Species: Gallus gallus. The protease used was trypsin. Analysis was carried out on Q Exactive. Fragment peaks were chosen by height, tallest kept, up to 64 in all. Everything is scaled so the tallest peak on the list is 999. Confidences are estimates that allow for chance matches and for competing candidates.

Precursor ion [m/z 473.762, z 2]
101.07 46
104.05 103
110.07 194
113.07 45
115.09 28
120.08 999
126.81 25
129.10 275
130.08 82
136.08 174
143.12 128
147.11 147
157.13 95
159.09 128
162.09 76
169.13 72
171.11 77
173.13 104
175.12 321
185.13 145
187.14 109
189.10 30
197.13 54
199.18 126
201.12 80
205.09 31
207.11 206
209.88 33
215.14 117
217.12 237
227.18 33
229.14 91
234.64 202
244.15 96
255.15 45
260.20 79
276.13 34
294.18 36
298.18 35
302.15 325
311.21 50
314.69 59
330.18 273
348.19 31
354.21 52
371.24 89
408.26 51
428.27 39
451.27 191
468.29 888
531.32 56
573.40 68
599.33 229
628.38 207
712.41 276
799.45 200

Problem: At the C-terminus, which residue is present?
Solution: Arginine, symbol R.

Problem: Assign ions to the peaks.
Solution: 104.05: imm(M) | 120.08: imm(F) | 173.13: int SL-CO | 175.12: y(1) | 197.13: int PV | 201.12: int SL | 207.11: a(2) | 294.18: int PPV | 348.19: b(3) | 354.21: y(3)-NH3 | 371.24: y(3) | 451.27: y(4)-NH3 | 468.29: y(4) | 599.33: y(5) | 712.41: y(6) | 799.45: y(7)

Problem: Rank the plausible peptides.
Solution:
1) FSLMPPVR, 99%

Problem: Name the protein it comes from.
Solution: Sequestosome 1 (SQSTM1, A0A1D5PLN4), residues 23 to 30.

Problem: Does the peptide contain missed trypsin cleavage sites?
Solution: None were missed.

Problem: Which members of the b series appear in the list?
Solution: b3.

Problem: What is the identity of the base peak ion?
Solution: That's imm(F) at m/z 120.08, in other words the immonium ion of phenylalanine.